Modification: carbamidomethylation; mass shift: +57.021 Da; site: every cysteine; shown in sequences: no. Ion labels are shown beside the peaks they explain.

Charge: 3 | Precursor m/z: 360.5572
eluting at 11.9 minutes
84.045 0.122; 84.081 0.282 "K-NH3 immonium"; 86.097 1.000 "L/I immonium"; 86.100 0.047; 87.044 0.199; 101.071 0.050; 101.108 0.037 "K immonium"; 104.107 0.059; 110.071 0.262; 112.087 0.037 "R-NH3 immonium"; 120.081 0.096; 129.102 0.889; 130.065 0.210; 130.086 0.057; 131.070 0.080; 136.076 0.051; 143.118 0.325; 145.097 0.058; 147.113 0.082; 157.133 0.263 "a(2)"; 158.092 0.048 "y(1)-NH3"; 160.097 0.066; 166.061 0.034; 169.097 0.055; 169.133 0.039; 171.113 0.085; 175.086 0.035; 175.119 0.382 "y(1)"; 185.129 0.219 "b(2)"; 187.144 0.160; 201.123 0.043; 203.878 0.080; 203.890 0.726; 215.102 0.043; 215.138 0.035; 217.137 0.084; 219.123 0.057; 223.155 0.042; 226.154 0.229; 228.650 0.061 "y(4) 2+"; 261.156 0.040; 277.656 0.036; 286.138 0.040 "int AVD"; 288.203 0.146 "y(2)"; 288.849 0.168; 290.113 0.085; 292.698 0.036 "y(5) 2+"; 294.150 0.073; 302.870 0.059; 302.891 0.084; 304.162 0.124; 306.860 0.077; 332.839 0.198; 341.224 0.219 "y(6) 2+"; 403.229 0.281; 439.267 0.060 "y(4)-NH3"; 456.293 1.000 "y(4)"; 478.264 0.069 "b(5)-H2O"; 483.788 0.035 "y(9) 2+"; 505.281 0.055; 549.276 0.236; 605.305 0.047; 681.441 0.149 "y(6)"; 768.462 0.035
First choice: LAVDPKPAIR
P(correct): 99%
Modifications: none | Elemental formula: C49H86N14O13 | Precursor mass error: -0.1 ppm | Matched intensity: 41% | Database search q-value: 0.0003 | From protein: Nondiscriminating glutamyl-tRNA synthetase EARS2, mitochondrial (Ears2, Q9CXJ1) | Location: 179-188 | Taxon: Mus musculus

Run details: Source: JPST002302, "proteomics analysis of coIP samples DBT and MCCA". The sample is from Mus musculus. Digestion protease: trypsin. Instrument: Q Exactive (fragmentation by HCD).